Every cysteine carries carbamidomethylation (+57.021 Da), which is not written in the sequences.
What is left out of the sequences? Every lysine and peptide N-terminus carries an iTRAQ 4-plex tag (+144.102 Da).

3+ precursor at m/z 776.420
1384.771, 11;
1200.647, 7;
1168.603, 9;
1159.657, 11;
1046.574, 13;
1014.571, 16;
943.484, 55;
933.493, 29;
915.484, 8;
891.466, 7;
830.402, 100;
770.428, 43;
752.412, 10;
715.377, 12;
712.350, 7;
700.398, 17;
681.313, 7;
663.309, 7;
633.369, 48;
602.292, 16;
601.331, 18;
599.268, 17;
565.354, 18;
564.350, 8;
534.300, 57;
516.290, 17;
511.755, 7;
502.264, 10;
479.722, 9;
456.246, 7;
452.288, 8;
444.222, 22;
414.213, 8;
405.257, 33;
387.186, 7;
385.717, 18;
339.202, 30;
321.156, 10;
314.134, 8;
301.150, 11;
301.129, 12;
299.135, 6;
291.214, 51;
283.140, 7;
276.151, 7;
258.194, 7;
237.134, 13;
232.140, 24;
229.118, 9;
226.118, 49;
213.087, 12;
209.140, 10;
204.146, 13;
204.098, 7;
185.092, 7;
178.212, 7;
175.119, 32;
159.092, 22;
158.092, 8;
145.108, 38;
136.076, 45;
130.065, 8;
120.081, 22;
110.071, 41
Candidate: SPDTGLDLPQLLYHVENK
Reliability: 0.99
Modifications: only the fixed ones | Molecular formula: C99[13C]6H167N25[15N]2O32 | Bonds covered: 14 of 17 | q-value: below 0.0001 | Protein match: Inositol polyphosphate 1-phosphatase (Inpp1, P49442) | Protein positions: 338-355 | Species: Mus musculus | Precursor neutral mass: 2326.238 Da | Order not fixed by the main ion series: P2-D3, T4-G5, P9-Q10
Fragment ions: imm. H (110.071), imm. Y (136.076), tag ion (145.108), int PD-CO (185.092), a1 (204.146), int HV-CO (209.140), int PD (213.087), int PQ (226.118), int LD (229.118), b1 (232.140), int HV (237.134), y1 (291.214), int YH (301.129), int PDT (314.134), int LPQ (339.202), y5^2 (385.717), int DTGL (387.186), y2 (405.257), int LYH (414.213), b3 (444.222), int LPQL (452.288), y3-H2O (516.290), y3 (534.300), int PDTGLD (599.268), b5 (602.292), y4 (633.369), b6 (715.377), y5-H2O (752.412), y5 (770.428), b7 (830.402), y6-H2O (915.484), y6 (933.493), b8 (943.484), y7 (1046.574), y8 (1159.657), b10 (1168.603), y10 (1384.771)

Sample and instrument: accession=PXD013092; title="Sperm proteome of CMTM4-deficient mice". In terms of species, the sample is from Mus musculus. Sample conditions: material: sperm; itraq mix: Cmtm4 knockout and wild type. Digested with trypsin. The instrument used was Q Exactive.